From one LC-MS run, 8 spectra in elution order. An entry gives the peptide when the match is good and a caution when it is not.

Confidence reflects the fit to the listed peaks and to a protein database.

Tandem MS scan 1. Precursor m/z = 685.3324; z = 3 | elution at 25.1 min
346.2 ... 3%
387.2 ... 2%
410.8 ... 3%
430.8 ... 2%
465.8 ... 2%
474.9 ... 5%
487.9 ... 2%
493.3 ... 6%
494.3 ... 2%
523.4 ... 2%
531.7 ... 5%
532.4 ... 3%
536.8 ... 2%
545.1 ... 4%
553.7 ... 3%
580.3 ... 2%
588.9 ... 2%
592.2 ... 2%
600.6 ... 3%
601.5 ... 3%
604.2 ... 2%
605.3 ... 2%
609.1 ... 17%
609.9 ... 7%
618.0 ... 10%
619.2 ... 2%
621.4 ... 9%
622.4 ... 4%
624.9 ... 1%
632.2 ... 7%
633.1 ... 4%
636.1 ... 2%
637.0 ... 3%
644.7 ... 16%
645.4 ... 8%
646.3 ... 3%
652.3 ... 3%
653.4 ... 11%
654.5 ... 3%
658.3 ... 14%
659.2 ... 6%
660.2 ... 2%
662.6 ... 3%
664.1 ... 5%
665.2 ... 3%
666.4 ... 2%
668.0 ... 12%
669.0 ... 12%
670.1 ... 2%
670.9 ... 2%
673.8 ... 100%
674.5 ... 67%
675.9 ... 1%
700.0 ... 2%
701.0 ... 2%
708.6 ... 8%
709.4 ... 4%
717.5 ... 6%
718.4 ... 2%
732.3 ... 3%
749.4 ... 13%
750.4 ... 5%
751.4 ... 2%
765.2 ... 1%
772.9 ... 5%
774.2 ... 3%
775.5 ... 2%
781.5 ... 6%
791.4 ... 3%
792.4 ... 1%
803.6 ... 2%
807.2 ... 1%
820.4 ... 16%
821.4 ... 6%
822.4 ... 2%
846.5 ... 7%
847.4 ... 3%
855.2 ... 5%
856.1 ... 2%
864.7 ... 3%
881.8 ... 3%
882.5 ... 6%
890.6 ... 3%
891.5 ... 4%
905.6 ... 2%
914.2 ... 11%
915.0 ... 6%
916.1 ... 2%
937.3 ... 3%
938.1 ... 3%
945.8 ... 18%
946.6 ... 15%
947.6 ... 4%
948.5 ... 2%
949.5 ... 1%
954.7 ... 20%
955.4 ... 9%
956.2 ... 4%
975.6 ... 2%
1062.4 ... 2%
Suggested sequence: none found

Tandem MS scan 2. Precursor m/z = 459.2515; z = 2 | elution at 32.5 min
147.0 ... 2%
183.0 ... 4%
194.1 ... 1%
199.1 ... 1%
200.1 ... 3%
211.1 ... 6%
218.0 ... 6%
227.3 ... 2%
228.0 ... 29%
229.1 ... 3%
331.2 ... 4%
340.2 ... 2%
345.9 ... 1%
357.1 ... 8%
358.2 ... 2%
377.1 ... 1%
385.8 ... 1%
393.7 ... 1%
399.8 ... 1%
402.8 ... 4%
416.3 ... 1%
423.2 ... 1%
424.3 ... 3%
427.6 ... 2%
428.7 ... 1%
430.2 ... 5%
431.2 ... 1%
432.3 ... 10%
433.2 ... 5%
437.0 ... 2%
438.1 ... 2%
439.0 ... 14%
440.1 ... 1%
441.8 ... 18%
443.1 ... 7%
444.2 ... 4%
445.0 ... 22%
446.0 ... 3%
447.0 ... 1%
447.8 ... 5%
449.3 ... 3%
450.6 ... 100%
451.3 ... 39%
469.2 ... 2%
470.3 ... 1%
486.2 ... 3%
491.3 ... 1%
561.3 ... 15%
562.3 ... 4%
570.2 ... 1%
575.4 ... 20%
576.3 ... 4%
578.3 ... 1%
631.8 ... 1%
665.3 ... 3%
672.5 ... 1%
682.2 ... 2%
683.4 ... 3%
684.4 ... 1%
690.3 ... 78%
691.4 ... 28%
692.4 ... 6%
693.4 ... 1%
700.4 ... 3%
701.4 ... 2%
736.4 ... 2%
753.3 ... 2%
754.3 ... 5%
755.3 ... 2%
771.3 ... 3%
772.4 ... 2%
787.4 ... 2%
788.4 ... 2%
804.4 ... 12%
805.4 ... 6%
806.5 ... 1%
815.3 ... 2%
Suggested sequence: ELNETIAK
Reliability: high, 90%
Alternatives: none found
Calculated monoisotopic mass: 916.4866 Da
Species: Streptococcus agalactiae
Labelled peaks: 450.6 is precursor-H2O 2+ | 561.3 is y5 | 432.3 is y4 | 357.1 is b3 | 218.0 is y2 | 754.3 is b7-NH3 | 562.3 is y5 isotope | 331.2 is y3 | 486.2 is b4 | 700.4 is b6 | 683.4 is b6-NH3 | 200.1 is y2-H2O | 147.0 is y1 | 358.2 is b3 isotope | 469.2 is b4-NH3 | 753.3 is b7-H2O | 788.4 is y7 | 755.3 is b7-NH3 isotope | 684.4 is b6-NH3 isotope

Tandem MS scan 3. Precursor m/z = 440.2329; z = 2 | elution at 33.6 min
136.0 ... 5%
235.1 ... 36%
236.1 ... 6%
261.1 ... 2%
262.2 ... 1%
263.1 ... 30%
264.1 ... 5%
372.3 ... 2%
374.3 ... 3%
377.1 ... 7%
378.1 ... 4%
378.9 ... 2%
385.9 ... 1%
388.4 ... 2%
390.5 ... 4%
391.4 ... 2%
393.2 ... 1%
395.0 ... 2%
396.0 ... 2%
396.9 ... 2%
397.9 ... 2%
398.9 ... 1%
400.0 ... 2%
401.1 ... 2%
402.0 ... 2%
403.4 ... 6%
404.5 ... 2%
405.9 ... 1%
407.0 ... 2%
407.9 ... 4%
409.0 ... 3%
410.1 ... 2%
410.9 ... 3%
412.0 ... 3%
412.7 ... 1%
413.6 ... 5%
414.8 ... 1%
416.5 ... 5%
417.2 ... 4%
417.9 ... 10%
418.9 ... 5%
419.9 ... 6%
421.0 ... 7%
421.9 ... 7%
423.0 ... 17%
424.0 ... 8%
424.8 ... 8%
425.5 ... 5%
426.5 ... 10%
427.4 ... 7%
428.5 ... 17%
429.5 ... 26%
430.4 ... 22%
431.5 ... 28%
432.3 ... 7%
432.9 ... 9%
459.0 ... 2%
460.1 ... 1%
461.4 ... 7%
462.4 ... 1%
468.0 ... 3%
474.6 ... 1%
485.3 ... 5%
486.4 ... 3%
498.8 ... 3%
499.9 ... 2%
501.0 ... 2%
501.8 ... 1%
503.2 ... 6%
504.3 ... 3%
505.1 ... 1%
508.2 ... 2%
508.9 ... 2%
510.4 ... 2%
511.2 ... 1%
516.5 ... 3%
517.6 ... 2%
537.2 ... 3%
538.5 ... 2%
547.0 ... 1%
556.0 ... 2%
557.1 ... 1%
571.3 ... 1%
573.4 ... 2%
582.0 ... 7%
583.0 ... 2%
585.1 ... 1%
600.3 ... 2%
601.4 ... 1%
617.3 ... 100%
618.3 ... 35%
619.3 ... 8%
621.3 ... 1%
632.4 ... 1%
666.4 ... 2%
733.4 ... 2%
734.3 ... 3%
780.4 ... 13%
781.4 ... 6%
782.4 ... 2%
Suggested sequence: VYNKNNK
Reliability: moderate, 65%
Alternatives: none found
Labelled peaks: 617.3 is y5 | 235.1 is a2 | 618.3 is y5 isotope | 263.1 is b2 | 431.5 is precursor-H2O 2+ | 780.4 is y6 | 377.1 is b3 | 503.2 is y4 | 781.4 is y6 isotope | 485.3 is y4-H2O | 136.0 is imm(Y) | 261.1 is y2

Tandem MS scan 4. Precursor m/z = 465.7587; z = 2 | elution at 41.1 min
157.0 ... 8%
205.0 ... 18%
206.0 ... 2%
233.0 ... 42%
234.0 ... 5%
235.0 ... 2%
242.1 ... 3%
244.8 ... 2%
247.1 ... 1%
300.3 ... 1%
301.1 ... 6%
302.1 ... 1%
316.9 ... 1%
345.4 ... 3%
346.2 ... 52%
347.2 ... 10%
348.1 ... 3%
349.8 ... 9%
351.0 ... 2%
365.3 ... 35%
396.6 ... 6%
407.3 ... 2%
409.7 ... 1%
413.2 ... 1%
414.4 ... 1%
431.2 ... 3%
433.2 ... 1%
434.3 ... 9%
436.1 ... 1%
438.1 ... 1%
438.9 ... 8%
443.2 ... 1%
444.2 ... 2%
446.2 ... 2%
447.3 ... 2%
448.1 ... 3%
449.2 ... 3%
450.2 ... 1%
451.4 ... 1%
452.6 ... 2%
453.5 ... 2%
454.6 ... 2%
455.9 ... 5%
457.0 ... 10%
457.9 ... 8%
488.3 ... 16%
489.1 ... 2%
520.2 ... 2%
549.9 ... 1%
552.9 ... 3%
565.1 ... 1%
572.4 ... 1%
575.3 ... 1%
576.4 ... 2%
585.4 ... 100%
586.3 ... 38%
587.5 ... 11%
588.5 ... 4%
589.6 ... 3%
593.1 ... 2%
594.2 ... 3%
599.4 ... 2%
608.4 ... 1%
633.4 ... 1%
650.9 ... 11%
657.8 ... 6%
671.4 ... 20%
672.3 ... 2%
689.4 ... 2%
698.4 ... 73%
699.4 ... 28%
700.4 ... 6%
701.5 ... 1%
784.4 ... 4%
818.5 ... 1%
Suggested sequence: TMIPNNIK
Reliability: moderate, 70%
Alternatives: none found
Labelled peaks: 585.4 is y5 | 698.4 is y6 | 346.2 is b3 | 233.0 is b2 | 586.3 is y5 isotope | 699.4 is y6 isotope | 671.4 is b6 | 205.0 is a2 | 488.3 is y4 | 457.0 is precursor-H2O 2+ | 349.8 is y6 2+ | 784.4 is b7 | 242.1 is y2-H2O | 672.3 is b6 isotope | 489.1 is y4 isotope

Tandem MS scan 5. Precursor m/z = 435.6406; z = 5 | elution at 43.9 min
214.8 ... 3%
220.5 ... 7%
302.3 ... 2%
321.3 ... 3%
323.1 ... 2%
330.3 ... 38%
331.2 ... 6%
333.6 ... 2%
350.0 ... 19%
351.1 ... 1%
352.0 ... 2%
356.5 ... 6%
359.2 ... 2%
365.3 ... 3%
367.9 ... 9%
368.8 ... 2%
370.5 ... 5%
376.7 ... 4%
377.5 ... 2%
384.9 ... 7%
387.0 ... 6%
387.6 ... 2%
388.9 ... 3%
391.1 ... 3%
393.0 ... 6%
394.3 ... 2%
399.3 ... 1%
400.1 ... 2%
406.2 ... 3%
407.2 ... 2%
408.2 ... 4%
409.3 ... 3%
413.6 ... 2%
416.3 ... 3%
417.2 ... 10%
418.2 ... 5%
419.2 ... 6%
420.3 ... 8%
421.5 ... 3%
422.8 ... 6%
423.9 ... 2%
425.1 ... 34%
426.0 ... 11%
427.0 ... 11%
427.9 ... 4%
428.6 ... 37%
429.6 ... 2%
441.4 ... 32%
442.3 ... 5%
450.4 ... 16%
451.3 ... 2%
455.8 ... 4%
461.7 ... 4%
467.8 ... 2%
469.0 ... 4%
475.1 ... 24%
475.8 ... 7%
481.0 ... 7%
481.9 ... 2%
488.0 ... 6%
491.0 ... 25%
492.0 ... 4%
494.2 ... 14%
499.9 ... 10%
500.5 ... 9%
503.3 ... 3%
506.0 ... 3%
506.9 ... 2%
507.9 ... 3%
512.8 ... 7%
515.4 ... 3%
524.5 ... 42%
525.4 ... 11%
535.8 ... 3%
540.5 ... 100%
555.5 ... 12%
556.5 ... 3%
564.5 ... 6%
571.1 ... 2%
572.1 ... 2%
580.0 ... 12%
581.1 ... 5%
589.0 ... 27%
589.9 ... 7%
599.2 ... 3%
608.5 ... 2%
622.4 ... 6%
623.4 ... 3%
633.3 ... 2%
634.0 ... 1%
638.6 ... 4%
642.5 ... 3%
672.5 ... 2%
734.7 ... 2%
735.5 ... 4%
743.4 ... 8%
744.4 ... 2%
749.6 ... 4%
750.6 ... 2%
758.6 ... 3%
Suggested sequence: QVRPSALFVESSVDKRPMK
Reliability: moderate, 70%
Alternatives: none found
Labelled peaks: 524.5 is y9 2+ | 330.3 is y5 2+ | 589.0 is y10 2+ | 491.0 is b9-H2O 2+ | 475.1 is y12 3+ | 350.0 is y9 3+ | 450.4 is b8 2+ | 555.5 is b10-H2O 2+ | 580.0 is y10-H2O 2+ | 499.9 is b9 2+

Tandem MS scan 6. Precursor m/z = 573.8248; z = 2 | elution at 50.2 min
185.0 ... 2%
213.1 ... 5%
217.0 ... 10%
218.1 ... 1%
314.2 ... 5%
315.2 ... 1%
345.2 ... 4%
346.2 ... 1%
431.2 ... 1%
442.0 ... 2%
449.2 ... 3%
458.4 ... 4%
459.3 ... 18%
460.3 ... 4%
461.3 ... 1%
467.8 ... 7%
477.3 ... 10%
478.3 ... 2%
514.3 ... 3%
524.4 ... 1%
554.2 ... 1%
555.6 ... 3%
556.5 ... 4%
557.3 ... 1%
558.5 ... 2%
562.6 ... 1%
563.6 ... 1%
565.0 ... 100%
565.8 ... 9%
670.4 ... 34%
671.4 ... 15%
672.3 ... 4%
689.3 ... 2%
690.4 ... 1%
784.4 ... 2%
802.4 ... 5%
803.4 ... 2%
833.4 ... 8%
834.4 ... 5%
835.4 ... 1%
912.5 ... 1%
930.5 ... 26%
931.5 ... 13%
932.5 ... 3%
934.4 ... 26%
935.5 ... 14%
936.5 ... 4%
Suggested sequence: no confident match

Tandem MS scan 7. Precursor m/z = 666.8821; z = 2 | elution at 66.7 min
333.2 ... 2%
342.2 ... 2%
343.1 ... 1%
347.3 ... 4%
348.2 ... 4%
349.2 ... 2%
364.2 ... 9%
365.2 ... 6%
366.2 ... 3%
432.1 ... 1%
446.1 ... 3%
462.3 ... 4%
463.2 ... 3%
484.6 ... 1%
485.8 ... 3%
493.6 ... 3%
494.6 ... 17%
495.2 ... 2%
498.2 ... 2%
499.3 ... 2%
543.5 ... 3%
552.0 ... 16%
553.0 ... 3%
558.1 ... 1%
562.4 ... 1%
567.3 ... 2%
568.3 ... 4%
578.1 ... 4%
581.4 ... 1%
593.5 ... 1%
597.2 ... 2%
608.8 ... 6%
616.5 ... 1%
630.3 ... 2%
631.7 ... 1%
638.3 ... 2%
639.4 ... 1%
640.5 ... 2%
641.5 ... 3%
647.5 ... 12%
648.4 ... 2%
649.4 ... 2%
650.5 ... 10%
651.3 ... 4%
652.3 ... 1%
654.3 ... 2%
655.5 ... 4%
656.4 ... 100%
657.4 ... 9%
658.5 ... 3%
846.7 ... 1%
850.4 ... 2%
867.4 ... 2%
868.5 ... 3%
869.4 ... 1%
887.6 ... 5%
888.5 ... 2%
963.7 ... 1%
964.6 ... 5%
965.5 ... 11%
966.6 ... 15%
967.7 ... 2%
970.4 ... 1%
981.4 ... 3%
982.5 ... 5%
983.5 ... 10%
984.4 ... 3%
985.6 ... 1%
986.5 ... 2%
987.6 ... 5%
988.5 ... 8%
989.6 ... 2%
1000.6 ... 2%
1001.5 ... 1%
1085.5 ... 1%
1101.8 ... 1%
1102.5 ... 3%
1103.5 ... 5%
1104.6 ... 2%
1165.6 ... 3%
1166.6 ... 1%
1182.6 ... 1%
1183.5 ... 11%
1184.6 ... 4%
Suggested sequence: FANIGDVIVASVK
Reliability: very low, 30%
Alternatives: none found
Labelled peaks: 983.5 is b10-NH3 or y10-NH3 | 887.6 is y9 | 446.1 is b4 | 888.5 is y9 isotope

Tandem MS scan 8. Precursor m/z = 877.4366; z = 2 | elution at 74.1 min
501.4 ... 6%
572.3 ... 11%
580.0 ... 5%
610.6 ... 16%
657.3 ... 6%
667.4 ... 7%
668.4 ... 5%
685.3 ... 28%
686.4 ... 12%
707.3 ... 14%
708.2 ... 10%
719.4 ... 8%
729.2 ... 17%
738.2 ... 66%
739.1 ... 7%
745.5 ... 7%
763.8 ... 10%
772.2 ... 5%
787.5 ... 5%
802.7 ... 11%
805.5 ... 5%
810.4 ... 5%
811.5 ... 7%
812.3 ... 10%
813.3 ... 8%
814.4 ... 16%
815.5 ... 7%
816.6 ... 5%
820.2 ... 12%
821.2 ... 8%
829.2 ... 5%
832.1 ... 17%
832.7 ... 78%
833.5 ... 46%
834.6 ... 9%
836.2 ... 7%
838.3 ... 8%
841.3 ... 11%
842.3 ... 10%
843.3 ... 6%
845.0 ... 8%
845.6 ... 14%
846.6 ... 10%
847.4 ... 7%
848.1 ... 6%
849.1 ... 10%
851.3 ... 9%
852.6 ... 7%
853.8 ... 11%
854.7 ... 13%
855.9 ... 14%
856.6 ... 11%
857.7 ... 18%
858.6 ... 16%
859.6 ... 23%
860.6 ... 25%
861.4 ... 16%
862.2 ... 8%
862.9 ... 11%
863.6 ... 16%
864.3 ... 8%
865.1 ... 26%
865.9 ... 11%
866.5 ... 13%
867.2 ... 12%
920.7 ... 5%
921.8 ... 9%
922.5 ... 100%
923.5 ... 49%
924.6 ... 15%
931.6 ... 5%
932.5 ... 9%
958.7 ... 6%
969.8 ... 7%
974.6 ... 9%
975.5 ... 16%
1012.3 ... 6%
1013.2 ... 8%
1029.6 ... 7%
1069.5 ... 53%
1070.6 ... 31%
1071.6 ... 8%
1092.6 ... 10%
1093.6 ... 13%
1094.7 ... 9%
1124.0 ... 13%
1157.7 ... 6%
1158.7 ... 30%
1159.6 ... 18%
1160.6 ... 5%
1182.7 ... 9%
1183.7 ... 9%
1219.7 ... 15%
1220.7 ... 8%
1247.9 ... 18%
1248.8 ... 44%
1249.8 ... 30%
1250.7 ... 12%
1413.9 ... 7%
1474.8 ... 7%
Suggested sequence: IDVDELFPYSELGEK
Reliability: moderate, 65%
Alternatives: none found
Labelled peaks: 922.5 is y8 | 832.7 is b7 | 1069.5 is y9 | 923.5 is y8 isotope | 833.5 is b7 isotope | 1070.6 is y9 isotope | 685.3 is b6 | 814.4 is b7-H2O | 686.4 is b6 isotope | 572.3 is b5 | 1092.6 is b9 | 1182.7 is y10 | 667.4 is b6-H2O | 815.5 is b7-H2O isotope | 657.3 is a6

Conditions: The study covers Streptococcus agalactiae FSL S3-026 and Streptococcus dysgalactiae subsp. equisimilis SK1249. The protease used was trypsin. Fragment masses are of low resolution, good to about 0.5 m/z.